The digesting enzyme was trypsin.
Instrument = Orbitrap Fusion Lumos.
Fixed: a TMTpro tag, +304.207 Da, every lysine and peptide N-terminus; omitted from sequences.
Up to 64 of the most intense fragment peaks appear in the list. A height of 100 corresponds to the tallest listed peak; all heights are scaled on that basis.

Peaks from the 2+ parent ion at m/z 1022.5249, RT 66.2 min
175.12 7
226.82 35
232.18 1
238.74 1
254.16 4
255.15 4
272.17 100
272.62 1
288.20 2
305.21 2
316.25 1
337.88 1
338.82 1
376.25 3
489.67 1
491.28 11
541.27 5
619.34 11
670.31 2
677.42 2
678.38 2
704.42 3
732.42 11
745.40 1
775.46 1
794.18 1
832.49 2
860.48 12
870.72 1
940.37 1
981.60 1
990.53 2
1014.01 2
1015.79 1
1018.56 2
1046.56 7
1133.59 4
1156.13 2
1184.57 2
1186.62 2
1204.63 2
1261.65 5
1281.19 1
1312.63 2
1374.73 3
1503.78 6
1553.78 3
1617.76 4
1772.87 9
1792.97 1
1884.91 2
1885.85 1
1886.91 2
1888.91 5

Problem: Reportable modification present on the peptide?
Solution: No, there is none to report.

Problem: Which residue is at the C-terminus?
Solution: Arginine, i.e. R.

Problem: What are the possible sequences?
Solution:
  ADQIQWSAGIEPGDPR (prob. 0.98)

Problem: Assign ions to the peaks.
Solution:
y1	175.12
y2-H2O	254.16
y2-NH3	255.15
y2	272.17
intact tag	305.21
b1	376.25
b2	491.28
y5	541.27
b3	619.34
y6	670.31
a4	704.42
b4	732.42
a5	832.49
b5	860.48
parent-NH3++	1014.01
a6	1018.56
b6	1046.56
b7	1133.59
y11	1184.57
b8-H2O	1186.62
b8	1204.63
b9	1261.65
y12	1312.63
b10	1374.73
b11	1503.78
y14	1553.78
b14	1772.87